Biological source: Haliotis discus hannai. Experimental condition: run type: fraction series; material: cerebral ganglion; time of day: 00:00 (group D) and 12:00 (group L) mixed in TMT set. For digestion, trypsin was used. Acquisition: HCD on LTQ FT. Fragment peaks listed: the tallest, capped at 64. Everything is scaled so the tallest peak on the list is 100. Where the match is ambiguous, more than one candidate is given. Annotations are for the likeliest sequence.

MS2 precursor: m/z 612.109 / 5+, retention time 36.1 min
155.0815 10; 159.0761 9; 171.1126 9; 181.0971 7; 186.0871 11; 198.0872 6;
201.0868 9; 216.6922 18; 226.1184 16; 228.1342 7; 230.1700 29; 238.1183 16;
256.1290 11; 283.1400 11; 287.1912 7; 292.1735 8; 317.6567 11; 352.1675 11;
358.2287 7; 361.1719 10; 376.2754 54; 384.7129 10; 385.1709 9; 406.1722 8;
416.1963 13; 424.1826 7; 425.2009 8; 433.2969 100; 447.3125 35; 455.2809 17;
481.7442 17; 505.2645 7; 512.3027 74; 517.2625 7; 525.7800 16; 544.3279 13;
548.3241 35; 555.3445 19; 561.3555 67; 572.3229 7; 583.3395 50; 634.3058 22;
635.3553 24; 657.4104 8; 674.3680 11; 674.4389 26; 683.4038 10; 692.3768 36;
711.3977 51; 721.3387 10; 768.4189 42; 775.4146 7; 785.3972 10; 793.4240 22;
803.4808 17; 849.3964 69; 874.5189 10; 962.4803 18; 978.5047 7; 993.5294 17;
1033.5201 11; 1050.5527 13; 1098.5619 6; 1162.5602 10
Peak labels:
155.08  internal-GP
159.08  internal-TG
171.11  internal-GL
186.09  internal-QG
226.12  internal-PQ
230.17  intact tag
238.12  internal-GPT-H2O
256.13  internal-GPT
283.14  internal-QGP
287.19  b1
376.28  y1
385.17  internal-PTGE
433.30  y2
455.28  b3
512.30  b4
548.32  y3
555.34  a5
583.34  b5
635.36  y4
674.37  y5-H2O
683.40  a6
692.38  y5
711.40  b6
768.42  b7
775.41  y6-H2O
793.42  y6
978.50  y8
993.53  b9
1033.52  b10-NH3
1050.55  b10
Ranked matches:
1) (tmt)-GPAGAQGPQGPTGLSGPTGEMGQTGSDGK(tmt) at M+1, probability 99%
Modified residues: a TMT 6/10/11-plex tag on the N-terminus and a TMT 6/10/11-plex tag on K29
Elemental formula: C121[13C]8H209N35[15N]2O46S
Intensity explained: 59%
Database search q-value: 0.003
Stretches of unproven order: P2-A3, P8-Q9, P11-M21, G22-Q23